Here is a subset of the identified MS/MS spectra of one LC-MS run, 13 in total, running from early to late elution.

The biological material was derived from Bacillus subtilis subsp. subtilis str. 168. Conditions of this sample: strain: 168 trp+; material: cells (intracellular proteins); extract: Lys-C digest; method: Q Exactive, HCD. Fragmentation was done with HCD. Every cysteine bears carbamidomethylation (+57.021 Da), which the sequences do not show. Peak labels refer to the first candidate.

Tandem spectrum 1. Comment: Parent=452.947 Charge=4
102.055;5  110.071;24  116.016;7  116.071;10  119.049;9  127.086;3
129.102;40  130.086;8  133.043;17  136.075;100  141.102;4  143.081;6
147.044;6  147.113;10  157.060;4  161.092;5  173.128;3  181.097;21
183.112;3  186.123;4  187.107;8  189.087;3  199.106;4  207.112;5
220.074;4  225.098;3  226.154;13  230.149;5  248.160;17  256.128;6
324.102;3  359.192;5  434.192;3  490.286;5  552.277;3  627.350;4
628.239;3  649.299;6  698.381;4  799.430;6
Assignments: 102.055 (imm. E); 110.071 (imm. H); 116.071 (y2-NH3^2); 129.102 (y1-H2O); 130.086 (y1-NH3); 133.043 (imm. C(cam)); 136.075 (imm. Y); 147.113 (y1); 161.092 (int. ST-CO); 189.087 (int. ST); 225.098 (int. SH); 230.149 (y2-H2O); 248.160 (y2); 324.102 (b2); 359.192 (y3-H2O); 490.286 (y4); 627.350 (y5); 649.299 (y11^2); 698.381 (y6); 799.430 (y7)
Rank 1: YCSTCNSHTAHLETK
Match confidence: very high
Alternatives: none
Mods: only the fixed ones
Theoretical neutral mass: 1807.7618 Da
Matched intensity: 70%
Cleavages seen: 8 of 14
Protein: Large ribosomal subunit protein bL33B (rpmGB, Q06798)
Protein's organism: Bacillus subtilis
Precursor neutral mass: 1807.759 Da

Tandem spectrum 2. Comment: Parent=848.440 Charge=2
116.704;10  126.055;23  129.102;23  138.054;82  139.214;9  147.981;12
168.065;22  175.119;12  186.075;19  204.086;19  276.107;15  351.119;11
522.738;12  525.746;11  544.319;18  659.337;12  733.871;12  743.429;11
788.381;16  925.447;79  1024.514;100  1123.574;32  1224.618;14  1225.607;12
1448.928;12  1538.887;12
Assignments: 175.119 (y1); 544.319 (y5); 659.337 (y6); 733.871 (y13^2); 788.381 (y7); 925.447 (y8); 1024.514 (y9); 1123.574 (y10); 1224.618 (y11)
Rank 1: KTNQTVVHEDNAAIR
Match confidence: very high
Alternatives: none
Mods: none
Theoretical neutral mass: 1694.8700 Da
Matched intensity: 48%
Cleavages seen: 9 of 14
Protein: Large ribosomal subunit protein uL30 (rpmD, P19947)
Protein's organism: Bacillus subtilis
Precursor neutral mass: 1694.865 Da

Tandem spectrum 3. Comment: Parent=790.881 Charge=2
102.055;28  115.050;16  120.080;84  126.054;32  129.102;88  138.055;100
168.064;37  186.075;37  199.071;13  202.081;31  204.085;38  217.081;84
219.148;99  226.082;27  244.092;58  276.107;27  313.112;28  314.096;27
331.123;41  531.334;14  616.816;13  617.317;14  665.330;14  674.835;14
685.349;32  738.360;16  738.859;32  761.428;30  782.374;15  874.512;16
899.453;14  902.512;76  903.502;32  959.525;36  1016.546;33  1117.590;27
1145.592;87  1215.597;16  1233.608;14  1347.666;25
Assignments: 102.055 (imm. E); 115.050 (int. GG); 120.080 (imm. F); 202.081 (int. SN); 217.081 (y2-H2O); 219.148 (a2); 226.082 (int. NE-H2O); 244.092 (int. NE); 331.123 (y3-H2O); 531.334 (b4); 616.816 (b11^2); 617.317 (b11^2 M+1); 665.330 (b12-NH3^2); 738.360 (b13^2); 782.374 (precursor-NH3^2); 874.512 (a7); 902.512 (b7); 959.525 (b8); 1016.546 (b9); 1117.590 (a10); 1145.592 (b10); 1215.597 (b11-NH3)
Rank 1: FVKREEIGGESNES
Match confidence: very high
Alternatives: none
Mods: none
Theoretical neutral mass: 1579.7478 Da
Matched intensity: 58%
Cleavages seen: 7 of 13
Protein: Large ribosomal subunit protein uL16 (rplP, P14577)
Protein's organism: Bacillus subtilis
Precursor neutral mass: 1579.747 Da

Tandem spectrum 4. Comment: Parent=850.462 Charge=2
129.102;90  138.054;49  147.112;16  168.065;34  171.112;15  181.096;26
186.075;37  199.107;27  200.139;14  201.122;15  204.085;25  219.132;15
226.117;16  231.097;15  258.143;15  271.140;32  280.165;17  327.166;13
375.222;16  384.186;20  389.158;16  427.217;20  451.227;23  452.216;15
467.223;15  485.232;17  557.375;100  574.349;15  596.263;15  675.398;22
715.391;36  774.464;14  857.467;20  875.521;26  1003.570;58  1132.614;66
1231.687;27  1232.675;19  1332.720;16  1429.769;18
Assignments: 129.102 (a2); 147.112 (y1); 171.112 (int. PT-CO); 181.096 (int. PT-H2O); 199.107 (int. PT); 200.139 (int. AK); 201.122 (int. TV); 258.143 (y2-H2O); 271.140 (b3); 375.222 (y3); 427.217 (int. PTVE); 451.227 (b5-H2O); 452.216 (b5-NH3); 574.349 (y5); 675.398 (y6); 715.391 (y14^2); 774.464 (y7); 875.521 (y8); 1003.570 (y10); 1132.614 (y11); 1231.687 (y12); 1332.720 (y13); 1429.769 (y14)
Rank 1: VGNPTVEGATVTAKVEK
Match confidence: very high
Alternatives: none
Mods: none
Theoretical neutral mass: 1698.9152 Da
Matched intensity: 58%
Cleavages seen: 11 of 16
Protein: Large ribosomal subunit protein bL21 (rplU, P26908)
Protein's organism: Bacillus subtilis
Precursor neutral mass: 1698.909 Da

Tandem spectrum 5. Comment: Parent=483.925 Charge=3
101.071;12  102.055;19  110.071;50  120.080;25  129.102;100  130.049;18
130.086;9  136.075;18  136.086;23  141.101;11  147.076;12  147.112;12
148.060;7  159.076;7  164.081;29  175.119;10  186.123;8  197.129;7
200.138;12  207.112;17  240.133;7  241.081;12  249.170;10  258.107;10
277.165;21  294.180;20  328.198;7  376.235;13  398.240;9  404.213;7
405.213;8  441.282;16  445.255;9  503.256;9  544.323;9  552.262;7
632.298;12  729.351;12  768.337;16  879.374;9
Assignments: 101.071 (imm. Q); 102.055 (imm. E); 120.080 (imm. F); 129.102 (y1-H2O); 130.086 (y1-NH3); 147.112 (y1); 200.138 (b2); 294.180 (y2); 328.198 (b3); 405.213 (y3-H2O); 441.282 (b4); 552.262 (y4); 768.337 (y6); 879.374 (y7-NH3)
Rank 1: AKQLIQSEEEFK
Match confidence: very high
Alternatives: none
Mods: none
Theoretical neutral mass: 1448.7511 Da
Matched intensity: 43%
Cleavages seen: 7 of 11
Protein: Monothiol bacilliredoxin BrxC (brxC, P39914)
Protein's organism: Bacillus subtilis
Precursor neutral mass: 1448.753 Da

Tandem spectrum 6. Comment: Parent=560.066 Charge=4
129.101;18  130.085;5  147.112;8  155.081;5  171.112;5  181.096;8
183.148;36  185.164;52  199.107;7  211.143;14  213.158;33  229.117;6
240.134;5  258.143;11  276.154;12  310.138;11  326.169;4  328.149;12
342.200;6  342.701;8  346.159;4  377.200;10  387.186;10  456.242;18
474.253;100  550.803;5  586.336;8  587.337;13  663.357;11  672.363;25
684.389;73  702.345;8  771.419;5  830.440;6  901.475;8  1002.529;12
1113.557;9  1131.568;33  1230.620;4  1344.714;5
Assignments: 129.101 (y1-H2O); 130.085 (y1-NH3); 147.112 (y1); 155.081 (int. GP); 171.112 (int. PT-CO); 181.096 (int. PT-H2O); 183.148 (int. PI-CO); 185.164 (a2); 199.107 (int. PT); 211.143 (int. PI); 213.158 (b2); 229.117 (y4-NH3^2); 258.143 (y2-H2O); 276.154 (y2); 310.138 (int. PTE-H2O); 328.149 (int. PTE); 342.200 (b3); 342.701 (y6^2); 377.200 (y3); 456.242 (y4-H2O); 474.253 (y4); 550.803 (b11^2); 587.337 (y5); 663.357 (b14-H2O^2); 672.363 (b14^2); 684.389 (y6)
Rank 1: IVETAKRSGASVSGPIPLPTEK
Match confidence: high
Alternatives: none
Mods: none
Theoretical neutral mass: 2236.2427 Da
Matched intensity: 81%
Cleavages seen: 10 of 21
Protein: Small ribosomal subunit protein uS10 (rpsJ, P21471)
Protein's organism: Bacillus subtilis
Precursor neutral mass: 2236.235 Da

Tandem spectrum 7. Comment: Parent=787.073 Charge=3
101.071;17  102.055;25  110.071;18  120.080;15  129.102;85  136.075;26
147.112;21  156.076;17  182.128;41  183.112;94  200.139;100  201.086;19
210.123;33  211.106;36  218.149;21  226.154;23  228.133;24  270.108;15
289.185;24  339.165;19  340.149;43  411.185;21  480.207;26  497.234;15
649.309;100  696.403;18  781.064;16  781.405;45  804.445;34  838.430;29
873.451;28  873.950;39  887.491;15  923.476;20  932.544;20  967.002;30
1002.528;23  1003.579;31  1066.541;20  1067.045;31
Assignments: 101.071 (a1); 102.055 (imm. E); 129.102 (y1-H2O); 147.112 (y1); 200.139 (a2); 201.086 (int. EA); 210.123 (b2-H2O); 211.106 (b2-NH3); 218.149 (y2); 228.133 (b2); 289.185 (y3); 339.165 (b3-H2O); 340.149 (b3-NH3); 411.185 (b4-NH3); 497.234 (b5-H2O); 781.064 (precursor-H2O^3); 781.405 (precursor-NH3^3); 804.445 (y8); 873.451 (y17^2); 873.950 (y17^2 M+1); 932.544 (y9); 1003.579 (y10); 1066.541 (y21^2); 1067.045 (y21^2 M+1)
Rank 1: QVEASVANNEADKAKTALTEAAK
Match confidence: high
Alternatives: none
Mods: none
Theoretical neutral mass: 2358.2027 Da
Matched intensity: 60%
Cleavages seen: 8 of 22
Protein: Small ribosomal subunit protein bS20 (rpsT, P21477)
Protein's organism: Bacillus subtilis
Precursor neutral mass: 2358.197 Da

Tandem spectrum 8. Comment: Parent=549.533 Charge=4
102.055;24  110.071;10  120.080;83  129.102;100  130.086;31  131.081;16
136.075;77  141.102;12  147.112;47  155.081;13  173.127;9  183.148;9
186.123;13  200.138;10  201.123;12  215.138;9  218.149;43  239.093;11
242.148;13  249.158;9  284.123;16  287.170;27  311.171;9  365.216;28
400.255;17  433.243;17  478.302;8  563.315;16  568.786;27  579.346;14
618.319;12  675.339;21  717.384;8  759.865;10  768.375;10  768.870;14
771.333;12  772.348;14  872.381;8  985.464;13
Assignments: 102.055 (imm. E); 120.080 (imm. F); 129.102 (y1-H2O); 130.086 (y1-NH3); 131.081 (a2); 136.075 (imm. Y); 147.112 (y1); 155.081 (int. PG); 200.138 (y2-H2O); 201.123 (y2-NH3); 215.138 (int. TL); 218.149 (y2); 284.123 (int. PGE); 287.170 (b3); 365.216 (y3); 400.255 (b4); 433.243 (int. TLFA); 478.302 (y4); 563.315 (b5); 568.786 (y11^2); 579.346 (y5); 618.319 (y12^2); 675.339 (y13^2); 717.384 (b7); 759.865 (y15-NH3^2); 768.375 (y15^2); 768.870 (y15^2 M+1)
Rank 1: GTKIYPGENVGRGGDDTLFAK
Match confidence: very high
Alternatives: none
Mods: none
Theoretical neutral mass: 2194.1018 Da
Matched intensity: 84%
Cleavages seen: 13 of 20
Protein: Large ribosomal subunit protein bL27 (rpmA, P05657)
Protein's organism: Bacillus subtilis
Precursor neutral mass: 2194.103 Da

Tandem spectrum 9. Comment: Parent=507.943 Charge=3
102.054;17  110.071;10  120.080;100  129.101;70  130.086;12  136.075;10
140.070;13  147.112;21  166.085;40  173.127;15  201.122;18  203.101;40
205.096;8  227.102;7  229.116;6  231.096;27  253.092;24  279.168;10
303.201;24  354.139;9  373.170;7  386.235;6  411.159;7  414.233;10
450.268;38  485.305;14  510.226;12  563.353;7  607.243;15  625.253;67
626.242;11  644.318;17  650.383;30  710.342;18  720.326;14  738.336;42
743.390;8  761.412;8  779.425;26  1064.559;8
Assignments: 102.054 (imm. E); 120.080 (imm. F); 129.101 (y1-H2O); 130.086 (y1-NH3); 147.112 (y1); 173.127 (int. SI-CO); 201.122 (int. SI); 203.101 (a2); 205.096 (int. FG); 229.116 (int. EV); 231.096 (b2); 303.201 (y3); 414.233 (int. VKDA); 450.268 (y4); 563.353 (y5); 644.318 (b6); 650.383 (y6); 743.390 (b7); 761.412 (y7-H2O); 779.425 (y7); 1064.559 (y10)
Rank 1: TEVKDAVESIFGVK
Match confidence: very high
Alternatives: none
Mods: none
Theoretical neutral mass: 1520.8086 Da
Matched intensity: 60%
Cleavages seen: 9 of 13
Protein: Large ribosomal subunit protein uL23 (rplW, P42924)
Protein's organism: Bacillus subtilis
Precursor neutral mass: 1520.807 Da

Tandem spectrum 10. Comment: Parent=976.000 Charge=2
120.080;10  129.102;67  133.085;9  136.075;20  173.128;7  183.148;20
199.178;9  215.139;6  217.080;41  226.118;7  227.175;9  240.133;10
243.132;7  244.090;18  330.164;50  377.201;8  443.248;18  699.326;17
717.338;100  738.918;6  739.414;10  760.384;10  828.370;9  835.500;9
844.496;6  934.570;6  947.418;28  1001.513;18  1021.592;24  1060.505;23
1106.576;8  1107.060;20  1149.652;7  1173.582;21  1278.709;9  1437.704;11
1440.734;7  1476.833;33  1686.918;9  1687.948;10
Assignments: 129.102 (y1-H2O); 136.075 (imm. Y); 199.178 (int. LL-CO); 215.139 (int. LT); 217.080 (b2); 226.118 (int. PGA); 227.175 (int. LL); 243.132 (int. EL); 244.090 (int. GAD); 330.164 (b3); 377.201 (y3); 443.248 (b4); 699.326 (y7-H2O); 717.338 (y7); 760.384 (b7-H2O); 828.370 (y8-H2O); 947.418 (y9); 1060.505 (y10); 1173.582 (y11); 1437.704 (y13)
Rank 1: SELLATYLLTEPGADTEK
Match confidence: very high
Alternatives: none
Mods: none
Theoretical neutral mass: 1949.9834 Da
Matched intensity: 67%
Cleavages seen: 9 of 17
Protein: 2,3-diketo-5-methylthiopentyl-1-phosphate enolase (mtnW, O31666)
Protein's organism: Bacillus subtilis
Precursor neutral mass: 1949.985 Da

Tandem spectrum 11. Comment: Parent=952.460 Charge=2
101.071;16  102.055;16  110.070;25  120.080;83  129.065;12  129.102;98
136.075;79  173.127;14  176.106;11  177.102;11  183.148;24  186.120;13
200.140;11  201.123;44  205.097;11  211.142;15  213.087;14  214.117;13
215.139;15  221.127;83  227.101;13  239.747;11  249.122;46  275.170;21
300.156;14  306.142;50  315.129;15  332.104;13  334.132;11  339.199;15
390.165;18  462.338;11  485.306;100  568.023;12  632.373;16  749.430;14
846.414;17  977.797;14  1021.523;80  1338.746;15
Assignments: 101.071 (imm. Q); 102.055 (imm. E); 120.080 (imm. F); 129.102 (y1-H2O); 136.075 (imm. Y); 177.102 (int. FG-CO); 183.148 (int. PI-CO); 205.097 (int. FG); 211.142 (int. PI); 221.127 (a2); 249.122 (b2); 275.170 (y2); 306.142 (b3); 339.199 (int. PIQ); 390.165 (int. PYE); 485.306 (y4); 632.373 (y5); 1021.523 (y8)
Rank 1: TFGFSEDVPYEFPIQK
Match confidence: high
Alternatives: none
Mods: none
Theoretical neutral mass: 1902.9040 Da
Matched intensity: 70%
Cleavages seen: 6 of 15
Protein: Penicillin-binding protein 3 (pbpC, P42971)
Protein's organism: Bacillus subtilis
Precursor neutral mass: 1902.905 Da

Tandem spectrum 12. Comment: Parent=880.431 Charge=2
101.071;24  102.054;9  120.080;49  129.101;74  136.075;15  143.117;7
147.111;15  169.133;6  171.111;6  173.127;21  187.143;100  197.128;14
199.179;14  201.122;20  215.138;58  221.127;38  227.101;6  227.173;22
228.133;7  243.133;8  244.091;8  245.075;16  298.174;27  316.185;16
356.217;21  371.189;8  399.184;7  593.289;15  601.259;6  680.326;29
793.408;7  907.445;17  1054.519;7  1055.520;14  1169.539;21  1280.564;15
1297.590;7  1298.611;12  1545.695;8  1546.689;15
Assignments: 101.071 (imm. Q); 120.080 (imm. F); 129.101 (y1-H2O); 147.111 (y1); 173.127 (int. LS-CO); 187.143 (a2); 197.128 (b2-H2O); 201.122 (int. LS); 215.138 (b2); 228.133 (int. NL); 244.091 (int. QD); 298.174 (b3-H2O); 316.185 (b3); 593.289 (y5); 680.326 (y6); 793.408 (y7); 907.445 (y8); 1054.519 (y9); 1169.539 (y10); 1280.564 (y11-NH3); 1297.590 (y11); 1545.695 (y13)
Rank 1: TITFQDFNLSSDLMK
Match confidence: very high
Alternatives: none
Mods: none
Theoretical neutral mass: 1758.8498 Da
Matched intensity: 71%
Cleavages seen: 10 of 14
Protein: DEAD-box ATP-dependent RNA helicase CshA (cshA, P96614)
Protein's organism: Bacillus subtilis
Precursor neutral mass: 1758.847 Da

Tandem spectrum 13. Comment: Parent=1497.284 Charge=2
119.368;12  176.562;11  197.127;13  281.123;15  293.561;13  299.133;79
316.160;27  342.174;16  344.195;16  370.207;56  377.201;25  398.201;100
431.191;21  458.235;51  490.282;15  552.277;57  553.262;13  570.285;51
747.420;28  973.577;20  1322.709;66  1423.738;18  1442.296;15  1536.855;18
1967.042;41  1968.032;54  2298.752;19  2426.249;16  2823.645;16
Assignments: 281.123 (int. PSN-H2O); 299.133 (int. PSN); 344.195 (int. PVF); 377.201 (y3); 398.201 (int. PSNV); 431.191 (int. PAFD); 458.235 (int. PVFN); 490.282 (y4); 552.277 (b6-H2O); 553.262 (b6-NH3); 570.285 (b6); 747.420 (y7); 973.577 (y9); 1322.709 (y12); 1536.855 (y14); 1967.042 (y18); 1968.032 (y18 M+1)
Rank 1: TAPSNVPVFNPAFDITPHDLISGIITEK
Match confidence: high
Alternatives: none
Mods: none
Theoretical neutral mass: 2992.5546 Da
Matched intensity: 74%
Cleavages seen: 8 of 27
Protein: Methylthioribose-1-phosphate isomerase (mtnA, O31662)
Protein's organism: Bacillus subtilis
Precursor neutral mass: 2992.553 Da